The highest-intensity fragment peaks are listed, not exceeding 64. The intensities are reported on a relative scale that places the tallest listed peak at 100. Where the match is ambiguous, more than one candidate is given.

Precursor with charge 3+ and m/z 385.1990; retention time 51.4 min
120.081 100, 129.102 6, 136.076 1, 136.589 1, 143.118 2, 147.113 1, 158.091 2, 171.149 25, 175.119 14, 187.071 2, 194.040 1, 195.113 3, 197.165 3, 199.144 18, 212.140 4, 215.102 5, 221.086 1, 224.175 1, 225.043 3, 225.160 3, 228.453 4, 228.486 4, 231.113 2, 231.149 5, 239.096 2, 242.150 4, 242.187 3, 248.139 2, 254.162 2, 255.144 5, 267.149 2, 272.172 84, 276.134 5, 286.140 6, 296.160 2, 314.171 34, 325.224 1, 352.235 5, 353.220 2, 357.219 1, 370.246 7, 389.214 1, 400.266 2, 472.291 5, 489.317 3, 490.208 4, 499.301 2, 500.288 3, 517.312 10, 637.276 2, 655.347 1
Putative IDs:
1. KLQFFCDPR - secure, 99%
Formula: C53H80N14O13S
Theoretical neutral mass: 1152.5750 Da
Precursor mass error: +0.1 ppm
Intensity explained: 64%
Bonds covered: 6 of 8
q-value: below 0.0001
Source protein: Acylglycerol kinase, mitochondrial (AGK, Q53H12)
Residues: 403-411
Observed mass: 1152.575 Da
Order not fixed by the main ion series: K1-L2, C6-D7
Labelled peaks: imm(F) at 120.08, y2^2 at 136.59, y1-NH3 at 158.09, y1 at 175.12, b2-H2O at 224.18, b2-NH3 at 225.16, int LQ at 242.15, b2 at 242.19, int QF-CO at 248.14, y2-H2O at 254.16, y2-NH3 at 255.14, y2 at 272.17, int QF at 276.13, b3-H2O at 352.24, b3-NH3 at 353.22, b3 at 370.25, a4 at 489.32, y4 at 490.21, b4-H2O at 499.30, b4-NH3 at 500.29, b4 at 517.31, y5 at 637.28

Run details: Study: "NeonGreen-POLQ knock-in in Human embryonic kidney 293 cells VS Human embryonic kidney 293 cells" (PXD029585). The sample is from Homo sapiens. Recorded for this sample: strain: HEK-293T; material: nuclear extract; extract: mNeonGreen-Trap immunoprecipitation. The digest was prepared with trypsin. Tandem mass spectra were obtained on Orbitrap Exploris 480 by means of HCD fragmentation.